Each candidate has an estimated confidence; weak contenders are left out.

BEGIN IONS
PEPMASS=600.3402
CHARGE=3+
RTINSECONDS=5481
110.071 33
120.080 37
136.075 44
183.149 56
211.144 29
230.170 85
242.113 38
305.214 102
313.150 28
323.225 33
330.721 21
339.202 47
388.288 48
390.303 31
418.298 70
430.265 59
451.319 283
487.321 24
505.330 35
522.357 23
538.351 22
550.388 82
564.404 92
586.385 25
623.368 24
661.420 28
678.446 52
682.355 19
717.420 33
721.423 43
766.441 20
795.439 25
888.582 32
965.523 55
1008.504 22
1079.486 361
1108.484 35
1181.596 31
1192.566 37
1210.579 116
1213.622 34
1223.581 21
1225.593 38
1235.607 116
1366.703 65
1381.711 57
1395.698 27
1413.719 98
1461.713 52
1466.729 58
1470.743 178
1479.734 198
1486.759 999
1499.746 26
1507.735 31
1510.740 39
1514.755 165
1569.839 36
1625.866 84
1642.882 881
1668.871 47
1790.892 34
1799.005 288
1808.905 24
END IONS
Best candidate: (tmtpro)-LSISETYDLK(tmtpro) plus a sodium ion in place of a proton (+21.982 Da), site not determined 0.40
Measured neutral mass: 1797.999 Da
Peak annotations: immonium Y 136.075, cleaved tag 305.214, a(1) 390.303, b(1) 418.298, y(1) 451.319, b(2)-18 487.321, b(2) 505.330, y(2) 564.404, y(9)-18^2 682.355, y(5) 965.523, y(7) 1181.596, b(8) 1235.607, y(9) 1381.711, precursor 1799.005

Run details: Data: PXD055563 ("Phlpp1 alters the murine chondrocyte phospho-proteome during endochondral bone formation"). The analysed material came from Mus musculus. Sample details: material: chondrocytes; extract: total protein (unenriched); fraction: 07. The digesting enzyme was trypsin. The instrument used was Orbitrap Fusion Lumos.